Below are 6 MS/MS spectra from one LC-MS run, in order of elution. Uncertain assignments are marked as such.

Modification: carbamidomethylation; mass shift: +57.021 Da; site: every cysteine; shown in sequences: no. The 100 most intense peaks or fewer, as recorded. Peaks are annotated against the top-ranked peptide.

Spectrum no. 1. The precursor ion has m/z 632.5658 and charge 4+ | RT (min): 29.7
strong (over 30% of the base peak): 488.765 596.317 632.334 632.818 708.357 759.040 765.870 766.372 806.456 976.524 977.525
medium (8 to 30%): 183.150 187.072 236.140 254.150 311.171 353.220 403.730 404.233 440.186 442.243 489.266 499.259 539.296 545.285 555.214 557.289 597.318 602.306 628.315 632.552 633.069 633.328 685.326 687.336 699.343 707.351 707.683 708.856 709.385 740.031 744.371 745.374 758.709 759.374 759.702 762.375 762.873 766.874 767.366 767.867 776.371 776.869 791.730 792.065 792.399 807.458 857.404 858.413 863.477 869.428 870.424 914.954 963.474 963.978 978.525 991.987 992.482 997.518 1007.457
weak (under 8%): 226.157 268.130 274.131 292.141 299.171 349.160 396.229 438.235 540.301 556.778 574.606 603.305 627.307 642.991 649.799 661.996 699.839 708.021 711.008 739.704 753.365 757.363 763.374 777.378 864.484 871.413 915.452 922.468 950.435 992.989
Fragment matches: 442.243 (y4), 539.296 (y5 +P), 596.317 (y6 +G), 806.456 (y8 +PI), 403.730 (y8^2+), 863.477 (y9 +G), 976.524 (y10 +P[+15.9949]), 488.765 (y10^2+), 557.289 (y11^2+ +H), 708.357 (y15^2+), 765.870 (y16^2+ +D), 914.954 (y19^2+ +P[+15.9949]GK), 963.474 (y20^2+ +P), 991.987 (y21^2+ +G), 707.351 (y22^3+ +H), 739.704 (y23^3+ +P), 758.709 (y24^3+ +G), 791.730 (y25^3+ +V), 254.150 (b3 +GPV), 311.171 (b4 +G), 545.285 (b6 +PH), 602.306 (b7 +G), 869.428 (b10 +PP[+15.9949]G), 997.518 (b11 +K), 499.259 (b11^2+), 556.778 (b12^2+ +D), 776.371 (b17^2+), 574.606 (b19^3+ +P[+15.9949]G), 699.343 (y15-H2O^2+), 757.363 (y16-NH3^2+), 236.140 (b3-H2O), 627.307 (b14-NH3^2+), 226.157 (a3), 628.315 (parent-NH3^4+), 268.130 (internal-GPP[+15.9949]), 292.141 (internal-GPH), 299.171 (internal-P[+15.9949]GK), 349.160 (internal-GPHG), 438.235 (internal-P[+15.9949]GPIG), 404.233 (y8^2+ 13C), 489.266 (y10^2+ 13C), 540.301 (y5 13C), 597.318 (y6 13C), 603.305 (b7 13C), 699.839 (y15-H2O^2+ 13C), 707.683 (y22^3+ 13C), 708.021 (y22^3+ 13C2), 708.856 (y15^2+ 13C), 759.040 (y24^3+ 13C), 759.374 (y24^3+ 13C2), 759.702 (y24^3+ 13C3), 766.372 (y16^2+ 13C), 766.874 (y16^2+ 13C2), 776.869 (b17^2+ 13C), 792.065 (y25^3+ 13C), 792.399 (y25^3+ 13C2), 807.458 (y8 13C), 864.484 (y9 13C), 870.424 (b10 13C), 915.452 (y19^2+ 13C), 963.978 (y20^2+ 13C), 977.525 (y10 13C), 978.525 (y10 13C2), 992.482 (y21^2+ 13C), 992.989 (y21^2+ 13C2)
Top candidate: GPVGPHGPP[+15.9949]GKDGTSGHP[+15.9949]GPIGPP[+15.9949]GPR 0.65
Observed mass: 2526.234 Da

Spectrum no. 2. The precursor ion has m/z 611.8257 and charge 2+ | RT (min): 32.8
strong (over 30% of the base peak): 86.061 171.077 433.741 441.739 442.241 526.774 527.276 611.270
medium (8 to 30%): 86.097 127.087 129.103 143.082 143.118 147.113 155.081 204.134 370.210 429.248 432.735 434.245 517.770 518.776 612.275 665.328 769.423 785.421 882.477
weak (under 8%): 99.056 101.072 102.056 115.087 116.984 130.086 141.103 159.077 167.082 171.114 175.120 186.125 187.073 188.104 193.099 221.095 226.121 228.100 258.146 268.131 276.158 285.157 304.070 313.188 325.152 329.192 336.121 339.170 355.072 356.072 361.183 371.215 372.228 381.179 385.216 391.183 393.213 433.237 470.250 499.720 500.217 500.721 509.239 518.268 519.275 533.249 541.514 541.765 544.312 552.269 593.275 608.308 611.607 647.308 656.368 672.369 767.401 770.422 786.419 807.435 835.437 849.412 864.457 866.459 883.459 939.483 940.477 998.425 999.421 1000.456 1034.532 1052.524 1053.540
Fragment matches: 147.113 (y1 +K), 204.134 (y2 +G), 544.312 (y6), 672.369 (y8 +GA), 785.421 (y9 +P[+15.9949]), 393.213 (y9^2+), 882.477 (y10 +P), 441.739 (y10^2+), 939.483 (y11 +G), 470.250 (y11^2+), 526.774 (y12^2+ +P[+15.9949]), 171.114 (b2 +GL), 608.308 (b7), 835.437 (b10 +AVG), 129.103 (y1-H2O), 130.086 (y1-NH3), 186.125 (y2-H2O), 258.146 (y3-NH3), 370.210 (y4-H2O), 143.118 (a2), 807.435 (a10), 127.087 (internal-GP-CO), 143.082 (internal-P[+15.9949]G-CO), 155.081 (internal-GP), 171.077 (internal-P[+15.9949]G), 268.131 (internal-P[+15.9949]GP), 285.157 (internal-GAVG), 325.152 (internal-GPP[+15.9949]G), 339.170 (internal-PP[+15.9949]GA), 381.179 (internal-P[+15.9949]GPP[+15.9949]), 509.239 (internal-P[+15.9949]GPP[+15.9949]GA), 86.097 (imm L/I), 371.215 (y4-H2O 13C), 442.241 (y10^2+ 13C), 527.276 (y12^2+ 13C), 786.419 (y9 13C)
Top candidate: GLP[+15.9949]GPP[+15.9949]GAVGP[+15.9949]AGK 0.65 or GLP[+15.9949]GP[+15.9949]P[+15.9949]GAVGPAGK 0.05
Same sequence; the site is what is uncertain.
Observed mass: 1221.637 Da

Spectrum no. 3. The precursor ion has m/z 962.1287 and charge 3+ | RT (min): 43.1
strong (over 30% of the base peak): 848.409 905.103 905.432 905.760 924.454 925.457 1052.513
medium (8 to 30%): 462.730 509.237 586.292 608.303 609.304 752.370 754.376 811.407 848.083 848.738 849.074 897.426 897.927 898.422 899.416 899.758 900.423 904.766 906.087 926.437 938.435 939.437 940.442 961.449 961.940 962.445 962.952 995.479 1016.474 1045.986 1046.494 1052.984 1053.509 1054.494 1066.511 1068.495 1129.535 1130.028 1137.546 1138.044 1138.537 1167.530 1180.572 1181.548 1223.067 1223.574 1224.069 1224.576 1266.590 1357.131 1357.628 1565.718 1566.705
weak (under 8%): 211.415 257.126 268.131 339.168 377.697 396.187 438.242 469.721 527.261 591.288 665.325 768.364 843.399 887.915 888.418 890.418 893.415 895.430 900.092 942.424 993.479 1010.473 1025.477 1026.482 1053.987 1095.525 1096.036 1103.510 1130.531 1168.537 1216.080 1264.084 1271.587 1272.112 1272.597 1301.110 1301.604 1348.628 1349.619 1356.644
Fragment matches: 586.292 (y6), 754.376 (y8 +PA), 377.697 (y8^2+), 811.407 (y9 +G), 924.454 (y10 +P[+15.9949]), 462.730 (y10^2+), 995.479 (y11 +A), 1052.513 (y12 +G), 1180.572 (y13 +Q), 1565.718 (y18), 1045.986 (y24^2+), 1095.525 (y25^2+ +V), 1216.080 (y28^2+ +P[+15.9949]GA), 1272.597 (y29^2+ +P[+15.9949]), 1301.110 (y30^2+ +G), 905.432 (y31^3+ +P[+15.9949]), 1348.628 (y31-H2O^2+), 396.187 (internal-P[+15.9949]GPAG), 905.760 (y31^3+ 13C), 906.087 (y31^3+ 13C2), 925.457 (y10 13C), 1046.494 (y24^2+ 13C), 1053.509 (y12 13C), 1096.036 (y25^2+ 13C), 1301.604 (y30^2+ 13C)
Top candidate: GLP[+15.9949]GP[+15.9949]P[+15.9949]GAVGPAGKDGEAGAQGAP[+15.9949]GPAGPAGER 0.70
Observed mass: 2883.364 Da

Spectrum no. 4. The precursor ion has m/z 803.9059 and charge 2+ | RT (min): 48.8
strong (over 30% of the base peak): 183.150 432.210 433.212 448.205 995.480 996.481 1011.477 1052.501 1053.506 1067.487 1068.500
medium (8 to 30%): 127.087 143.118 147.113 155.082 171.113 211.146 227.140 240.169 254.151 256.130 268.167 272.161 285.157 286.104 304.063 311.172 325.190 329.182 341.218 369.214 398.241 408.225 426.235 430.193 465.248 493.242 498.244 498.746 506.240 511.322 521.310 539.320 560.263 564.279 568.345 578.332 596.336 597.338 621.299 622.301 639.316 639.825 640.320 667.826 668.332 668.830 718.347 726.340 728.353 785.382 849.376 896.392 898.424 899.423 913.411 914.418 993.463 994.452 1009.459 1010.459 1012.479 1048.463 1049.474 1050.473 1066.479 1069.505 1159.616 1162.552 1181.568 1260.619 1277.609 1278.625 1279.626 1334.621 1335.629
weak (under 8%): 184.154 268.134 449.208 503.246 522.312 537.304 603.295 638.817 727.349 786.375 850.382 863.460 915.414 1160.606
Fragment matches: 147.113 (y1 +K), 432.210 (y4 +P[+15.9949]GD), 503.246 (y5 +A), 560.263 (y6 +G), 728.353 (y8 +PA), 785.382 (y9 +G), 898.424 (y10 +P[+15.9949]), 1011.477 (y11 +P[+15.9949]), 506.240 (y11^2+), 1068.500 (y12 +G), 1181.568 (y13 +I), 1278.625 (y14 +P), 639.825 (y14^2+), 668.332 (y15^2+ +G), 171.113 (b2 +GL), 272.161 (b3 +T), 329.182 (b4 +G), 426.235 (b5 +P), 539.320 (b6 +I), 596.336 (b7 +G), 993.463 (y11-H2O), 994.452 (y11-NH3), 1260.619 (y14-H2O), 254.151 (b3-H2O), 311.172 (b4-H2O), 408.225 (b5-H2O), 521.310 (b6-H2O), 578.332 (b7-H2O), 143.118 (a2), 398.241 (a5), 511.322 (a6), 568.345 (a7), 127.087 (internal-GP-CO), 155.082 (internal-GP), 183.150 (internal-PI-CO), 211.146 (internal-PI), 256.130 (internal-TGP), 268.167 (internal-GPI), 286.104 (internal-P[+15.9949]GD), 325.190 (internal-GPIG), 369.214 (internal-LTGP), 184.154 (internal-PI-CO 13C), 433.212 (y4 13C), 522.312 (b6-H2O 13C), 597.338 (b7 13C), 668.830 (y15^2+ 13C), 899.423 (y10 13C), 1012.479 (y11 13C), 1069.505 (y12 13C), 1279.626 (y14 13C)
Top candidate: GLTGPIGP[+15.9949]P[+15.9949]GPAGAP[+15.9949]GDK 0.75
Observed mass: 1605.797 Da

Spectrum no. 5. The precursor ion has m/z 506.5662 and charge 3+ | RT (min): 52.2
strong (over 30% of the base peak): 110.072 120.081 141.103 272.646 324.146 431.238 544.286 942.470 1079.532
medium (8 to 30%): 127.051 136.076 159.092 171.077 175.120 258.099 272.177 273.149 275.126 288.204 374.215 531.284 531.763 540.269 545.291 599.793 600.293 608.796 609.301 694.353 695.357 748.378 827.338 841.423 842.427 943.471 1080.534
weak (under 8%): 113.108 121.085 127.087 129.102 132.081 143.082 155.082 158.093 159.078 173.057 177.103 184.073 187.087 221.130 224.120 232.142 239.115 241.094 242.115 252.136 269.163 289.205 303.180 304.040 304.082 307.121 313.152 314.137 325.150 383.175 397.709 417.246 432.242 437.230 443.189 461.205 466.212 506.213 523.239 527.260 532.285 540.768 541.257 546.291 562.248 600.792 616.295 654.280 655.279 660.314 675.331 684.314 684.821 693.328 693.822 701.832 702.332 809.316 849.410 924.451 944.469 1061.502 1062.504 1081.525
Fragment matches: 175.120 (y1 +R), 232.142 (y2 +G), 303.180 (y3 +A), 374.215 (y4 +A), 431.238 (y5 +G), 544.286 (y6 +P[+15.9949]), 272.646 (y6^2+), 748.378 (y8 +GF), 616.295 (y13^2+), 173.057 (b2 +GD), 827.338 (b10), 158.093 (y1-NH3), 527.260 (y6-NH3), 242.115 (internal-P[+15.9949]GA), 252.136 (internal-GPP), 313.152 (internal-P[+15.9949]GAA), 383.175 (internal-PPGM), 120.081 (imm F), 121.085 (imm F 13C), 273.149 (y6^2+ 13C), 432.242 (y5 13C), 545.291 (y6 13C), 546.291 (y6 13C2)
Top candidate: GDGGPPGMTGFP[+15.9949]GAAGR 0.75
Observed mass: 1516.677 Da

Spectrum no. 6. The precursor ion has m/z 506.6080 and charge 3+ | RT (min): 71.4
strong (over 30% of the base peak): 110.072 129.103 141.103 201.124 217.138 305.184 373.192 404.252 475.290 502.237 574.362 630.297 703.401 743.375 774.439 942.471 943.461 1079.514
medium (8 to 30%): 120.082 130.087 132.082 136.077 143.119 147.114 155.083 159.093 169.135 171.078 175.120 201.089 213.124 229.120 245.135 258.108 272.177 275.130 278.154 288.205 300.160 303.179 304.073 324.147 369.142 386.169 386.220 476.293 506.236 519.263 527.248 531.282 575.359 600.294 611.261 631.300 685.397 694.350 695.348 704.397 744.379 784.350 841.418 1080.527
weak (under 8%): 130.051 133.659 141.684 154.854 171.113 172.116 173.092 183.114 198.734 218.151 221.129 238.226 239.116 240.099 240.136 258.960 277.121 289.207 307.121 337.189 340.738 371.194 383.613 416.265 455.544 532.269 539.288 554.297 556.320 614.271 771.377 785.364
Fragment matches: 147.114 (y1 +K), 218.151 (y2 +A), 305.184 (y3 +S), 404.252 (y4 +V), 475.290 (y5 +A), 574.362 (y6 +V), 703.401 (y7 +E), 774.439 (y8 +A), 245.135 (b2 +MI), 373.192 (b3 +Q), 502.237 (b4 +E), 630.297 (b5 +Q), 743.375 (b6 +L), 943.461 (b8 +AE), 129.103 (y1-H2O), 130.087 (y1-NH3), 201.124 (y2-NH3), 685.397 (y7-H2O), 217.138 (a2), 143.119 (internal-VA-CO), 171.113 (internal-VA), 173.092 (internal-AE-CO), 201.089 (internal-AE), 229.120 (internal-EV), 240.099 (internal-QE-H2O), 258.108 (internal-QE), 300.160 (internal-AEV), 371.194 (internal-IQE), 386.169 (internal-QEQ), 476.293 (y5 13C), 631.300 (b5 13C), 744.379 (b6 13C)
Top candidate: MIQEQLAEVAVSAK selected as M+1 0.99
Protein: Collagen alpha-2(IX) chain (Col9a2, Q07643)
Observed mass: 1516.802 Da (M+1 peak)

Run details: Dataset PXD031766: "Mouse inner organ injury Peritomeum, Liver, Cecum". Derived from Mus musculus. NHS-EZ-LINK biotin-labeled matrix pulled down with streptavidin; FASP digestion with Lys-C and trypsin; nano-LC C18 (HSS T3, 105 min gradient) on Q Exactive HF, data-dependent top 10, label-free quantification. Sample conditions: strain: C57BL/6J; genotype: wild type; material: peritoneum; site: original labeled patch; treatment: surface matrix labeling with NHS-biotin and distant injury; time: 24 hours post injury; extract: streptavidin pulldown of biotin-labeled matrix. Proteins were proteolysed with trypsin. Data were collected with HCD fragmentation on Q Exactive HF.